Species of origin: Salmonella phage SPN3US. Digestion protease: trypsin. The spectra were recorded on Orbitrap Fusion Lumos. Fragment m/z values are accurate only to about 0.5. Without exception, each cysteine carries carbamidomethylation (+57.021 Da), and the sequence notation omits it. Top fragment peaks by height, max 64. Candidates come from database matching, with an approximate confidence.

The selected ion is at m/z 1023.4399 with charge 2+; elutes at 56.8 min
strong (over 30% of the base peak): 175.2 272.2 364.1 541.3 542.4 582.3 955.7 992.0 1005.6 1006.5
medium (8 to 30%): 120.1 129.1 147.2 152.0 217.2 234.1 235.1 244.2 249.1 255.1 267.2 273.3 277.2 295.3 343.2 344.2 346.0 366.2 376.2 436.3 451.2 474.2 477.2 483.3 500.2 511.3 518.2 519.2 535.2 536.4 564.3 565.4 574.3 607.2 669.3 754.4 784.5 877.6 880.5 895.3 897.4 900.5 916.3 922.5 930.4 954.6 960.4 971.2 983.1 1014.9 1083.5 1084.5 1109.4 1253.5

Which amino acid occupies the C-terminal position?
Arginine, i.e. R.

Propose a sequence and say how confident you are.
DTM(+15.99)FAFSM(+15.99)EGNNQPTAPR
Estimated confidence: very high, 99%
Lower-ranked matches: -

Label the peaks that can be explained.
{"541.3": "y5", "272.2": "y2", "364.1": "b3", "542.4": "y5 isotope", "582.3": "b5", "175.2": "y1", "511.3": "b4", "343.2": "y3", "346.0": "b3-H2O", "669.3": "y6", "564.3": "b5-H2O", "880.5": "y8-NH3", "954.6": "y9", "120.1": "imm(F)", "897.4": "y8", "1083.5": "y10", "217.2": "b2"}

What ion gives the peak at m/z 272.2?
Peak at m/z 272.2, assigned y2: the last 2 residues (PR), charge 1+.

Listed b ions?
b2, b3, b4 and b5.